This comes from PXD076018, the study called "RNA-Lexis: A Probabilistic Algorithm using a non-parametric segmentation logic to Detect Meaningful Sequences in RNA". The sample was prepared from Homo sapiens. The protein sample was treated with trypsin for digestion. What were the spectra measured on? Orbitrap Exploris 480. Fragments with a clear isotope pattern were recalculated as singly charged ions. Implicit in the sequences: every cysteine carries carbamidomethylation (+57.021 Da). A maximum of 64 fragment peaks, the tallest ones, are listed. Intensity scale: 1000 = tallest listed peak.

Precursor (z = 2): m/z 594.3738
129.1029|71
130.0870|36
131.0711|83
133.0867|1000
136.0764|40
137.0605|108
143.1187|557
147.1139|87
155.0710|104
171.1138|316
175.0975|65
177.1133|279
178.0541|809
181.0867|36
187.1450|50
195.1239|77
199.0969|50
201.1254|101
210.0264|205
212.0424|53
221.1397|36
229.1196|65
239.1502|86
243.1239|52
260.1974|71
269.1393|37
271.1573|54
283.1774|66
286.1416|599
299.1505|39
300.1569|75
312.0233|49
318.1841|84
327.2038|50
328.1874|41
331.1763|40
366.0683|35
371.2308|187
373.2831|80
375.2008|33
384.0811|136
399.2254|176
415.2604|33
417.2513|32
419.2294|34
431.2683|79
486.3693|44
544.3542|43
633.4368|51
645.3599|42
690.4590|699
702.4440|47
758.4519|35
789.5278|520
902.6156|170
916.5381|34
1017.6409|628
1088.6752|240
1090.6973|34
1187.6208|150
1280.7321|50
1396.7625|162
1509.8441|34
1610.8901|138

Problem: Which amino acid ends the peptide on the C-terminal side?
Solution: Lysine (K).

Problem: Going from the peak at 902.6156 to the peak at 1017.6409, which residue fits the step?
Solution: The step is 115.0253; aspartate (D) has residue mass 115.0269 and matches it.

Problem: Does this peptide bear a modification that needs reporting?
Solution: No.

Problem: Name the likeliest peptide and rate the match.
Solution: VADLVGFLLLK, very strong

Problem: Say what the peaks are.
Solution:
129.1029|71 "y1-H2O"
130.0870|36 "y1-NH3"
131.0711|83 "none"
133.0867|1000 "none"
136.0764|40 "none"
137.0605|108 "none"
143.1187|557 "a2"
147.1139|87 "y1"
155.0710|104 "none"
171.1138|316 "b2"
175.0975|65 "none"
177.1133|279 "none"
178.0541|809 "none"
181.0867|36 "none"
187.1450|50 "none"
195.1239|77 "none"
199.0969|50 "none"
201.1254|101 "int. DL-CO"
210.0264|205 "none"
212.0424|53 "none"
221.1397|36 "none"
229.1196|65 "int. DL"
239.1502|86 "none"
243.1239|52 "none"
260.1974|71 "y2"
269.1393|37 "none"
271.1573|54 "none"
283.1774|66 "none"
286.1416|599 "b3"
299.1505|39 "none"
300.1569|75 "int. ADL"
312.0233|49 "none"
318.1841|84 "int. GFL"
327.2038|50 "none"
328.1874|41 "int. DLV"
331.1763|40 "none"
366.0683|35 "none"
371.2308|187 "a4"
373.2831|80 "y3"
375.2008|33 "none"
384.0811|136 "none"
399.2254|176 "b4"
415.2604|33 "none"
417.2513|32 "int. LVGF"
419.2294|34 "none"
431.2683|79 "int. GFLL"
486.3693|44 "y4"
544.3542|43 "none"
633.4368|51 "y5"
645.3599|42 "none"
690.4590|699 "y6"
702.4440|47 "none"
758.4519|35 "none"
789.5278|520 "y7"
902.6156|170 "y8"
916.5381|34 "none"
1017.6409|628 "y9"
1088.6752|240 "y10"
1090.6973|34 "none"
1187.6208|150 "none"
1280.7321|50 "none"
1396.7625|162 "none"
1509.8441|34 "none"
1610.8901|138 "none"

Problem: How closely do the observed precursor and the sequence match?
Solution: By calculation the m/z is 594.3735, which means an error of +0.4 ppm.

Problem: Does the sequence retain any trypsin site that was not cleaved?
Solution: Count: 0.

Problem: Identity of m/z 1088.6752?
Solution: Peak at m/z 1088.6752, assigned y10: the last 10 residues (ADLVGFLLLK), charge 1+.